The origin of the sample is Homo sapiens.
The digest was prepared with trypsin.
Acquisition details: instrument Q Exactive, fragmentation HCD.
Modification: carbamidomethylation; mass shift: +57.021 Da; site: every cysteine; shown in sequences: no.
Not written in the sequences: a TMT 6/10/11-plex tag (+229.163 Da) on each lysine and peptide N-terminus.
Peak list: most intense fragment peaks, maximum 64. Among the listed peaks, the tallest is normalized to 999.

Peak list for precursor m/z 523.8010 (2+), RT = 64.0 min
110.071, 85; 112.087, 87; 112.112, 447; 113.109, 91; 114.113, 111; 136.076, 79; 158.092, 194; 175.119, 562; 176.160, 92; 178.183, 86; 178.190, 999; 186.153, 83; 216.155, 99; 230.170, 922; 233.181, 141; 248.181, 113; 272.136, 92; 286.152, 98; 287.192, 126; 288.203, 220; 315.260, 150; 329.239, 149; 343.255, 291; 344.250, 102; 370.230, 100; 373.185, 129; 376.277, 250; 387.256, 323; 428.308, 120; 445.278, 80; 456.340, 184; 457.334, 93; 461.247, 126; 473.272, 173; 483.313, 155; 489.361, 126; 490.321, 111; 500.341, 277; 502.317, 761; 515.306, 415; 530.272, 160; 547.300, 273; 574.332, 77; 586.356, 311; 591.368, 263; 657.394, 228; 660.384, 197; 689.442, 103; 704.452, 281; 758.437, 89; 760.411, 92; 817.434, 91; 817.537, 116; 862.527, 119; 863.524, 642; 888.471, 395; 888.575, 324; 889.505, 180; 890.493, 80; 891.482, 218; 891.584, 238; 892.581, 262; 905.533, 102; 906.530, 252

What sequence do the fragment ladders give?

The precursor, m/z 523.8010 with charge state 2+, has neutral mass 1045.587 Da.

y ions, from the C-terminus, starting at water plus a proton (19.018):
y1 175.119: +156.101 = R
y 461.247: +286.128 = a gap, not read here
y 574.332: +113.085 = L/I
y 760.411: +186.079 = W
Going from the last y ion to the whole peptide (MH+): 286.18 = G with the terminal +229.16

b fragments, read from the N-terminus, starting with one proton (1.007):
b1 287.192: +286.185 = G with the terminal +229.16
b2 473.272: +186.080 = W
b3 586.356: +113.084 = L/I
b4 657.394: +71.038 = A
b5 758.437: +101.043 = T
The last b ion falls 270.15 short of MH+ minus water, which corresponds to maybe N + R; order not shown

From b 758.437, y 175.119 and the neutral mass: 114.05 = possibly N, or G + G

Sequence with mass gaps: GWLAT[114.05]R. Any L could be I.

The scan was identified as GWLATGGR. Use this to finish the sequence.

114.05 Da is GG, whose residues add up to 114.043.
Whole peptide: calculated 1045.587 Da, measured 1045.587.

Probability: 99%
Peak identities: Imm-R-NH3 at 112.087 | y1-NH3 at 158.092 | y1 at 175.119 | whole tag at 230.170 | y3-NH3 at 272.136 | b1 at 287.192 | y4-NH3 at 373.185 | a2 at 445.278 | y5 at 461.247 | b2 at 473.272 | y6 at 574.332 | b3 at 586.356 | b4 at 657.394 | b5 at 758.437 | y7 at 760.411